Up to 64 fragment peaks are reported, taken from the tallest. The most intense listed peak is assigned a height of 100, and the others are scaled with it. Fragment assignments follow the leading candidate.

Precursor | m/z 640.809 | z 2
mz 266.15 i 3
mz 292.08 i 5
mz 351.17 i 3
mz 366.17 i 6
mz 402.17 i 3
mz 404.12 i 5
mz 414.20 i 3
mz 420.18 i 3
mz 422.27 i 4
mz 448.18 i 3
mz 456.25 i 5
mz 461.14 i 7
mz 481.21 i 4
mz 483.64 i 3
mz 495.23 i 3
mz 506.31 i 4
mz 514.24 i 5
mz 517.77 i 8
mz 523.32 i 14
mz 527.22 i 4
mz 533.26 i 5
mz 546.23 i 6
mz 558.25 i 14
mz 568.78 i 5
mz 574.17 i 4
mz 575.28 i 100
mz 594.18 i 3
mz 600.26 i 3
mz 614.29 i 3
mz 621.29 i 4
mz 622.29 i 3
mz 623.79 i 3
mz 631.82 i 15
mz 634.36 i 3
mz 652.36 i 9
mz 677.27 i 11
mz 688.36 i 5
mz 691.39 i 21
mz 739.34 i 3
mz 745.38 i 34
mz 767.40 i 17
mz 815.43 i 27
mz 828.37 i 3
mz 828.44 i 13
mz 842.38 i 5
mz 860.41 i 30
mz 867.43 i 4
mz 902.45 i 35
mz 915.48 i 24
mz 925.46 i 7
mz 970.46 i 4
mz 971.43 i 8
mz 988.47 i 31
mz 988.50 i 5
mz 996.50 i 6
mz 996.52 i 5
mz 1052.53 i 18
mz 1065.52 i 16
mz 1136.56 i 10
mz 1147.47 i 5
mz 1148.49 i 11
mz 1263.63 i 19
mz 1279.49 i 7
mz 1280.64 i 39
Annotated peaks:
422.27 y3
448.18 b5-H2O
523.32 y4
533.26 y8++
568.78 y9++
634.36 y5-H2O
652.36 y5
815.43 y6
902.45 y7
1065.52 y8
1136.56 y9
Match: GSAYSYETFKK, 99%
Chemical formula: C59H85N13O19
Intensity explained: 19%
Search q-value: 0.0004
Order not shown by the fragments: G1-S2, F9-K11

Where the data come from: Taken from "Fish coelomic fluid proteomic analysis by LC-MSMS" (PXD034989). The protease here was trypsin. MS/MS acquired on timsTOF Pro.